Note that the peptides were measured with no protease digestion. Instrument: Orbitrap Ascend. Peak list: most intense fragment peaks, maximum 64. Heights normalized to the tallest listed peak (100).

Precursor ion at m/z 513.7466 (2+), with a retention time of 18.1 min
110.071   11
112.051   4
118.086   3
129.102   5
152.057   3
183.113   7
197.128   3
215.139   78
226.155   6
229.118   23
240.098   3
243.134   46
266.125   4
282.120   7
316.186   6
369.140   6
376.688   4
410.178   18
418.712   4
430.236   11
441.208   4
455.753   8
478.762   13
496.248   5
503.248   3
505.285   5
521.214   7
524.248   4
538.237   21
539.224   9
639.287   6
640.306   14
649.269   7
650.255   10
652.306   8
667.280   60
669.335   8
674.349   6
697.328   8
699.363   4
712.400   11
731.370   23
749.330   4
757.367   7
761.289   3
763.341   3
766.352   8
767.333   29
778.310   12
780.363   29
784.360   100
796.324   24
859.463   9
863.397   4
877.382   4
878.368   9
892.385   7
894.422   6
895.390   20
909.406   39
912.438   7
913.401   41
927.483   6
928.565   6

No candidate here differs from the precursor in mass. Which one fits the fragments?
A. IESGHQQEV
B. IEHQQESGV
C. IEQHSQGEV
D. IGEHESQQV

A
b and y ion matches: 11 for A, 5 for B, 6 for C and 3 for D.

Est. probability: 99%
Peaks accounted for: immonium H 110.071, y1 118.086, a2 215.139, y2-H2O 229.118, b2 243.134, internal HQ 266.125, internal SGH 282.120, internal SGHQ 410.178, y4 503.248, b5 524.248, y5 640.306, b6 652.306, y6 697.328, b7-NH3 763.341, y7-H2O 766.352, y7-NH3 767.333, b7 780.363, y7 784.360, b8-NH3 892.385, y8-H2O 895.390, b8 909.406, y8 913.401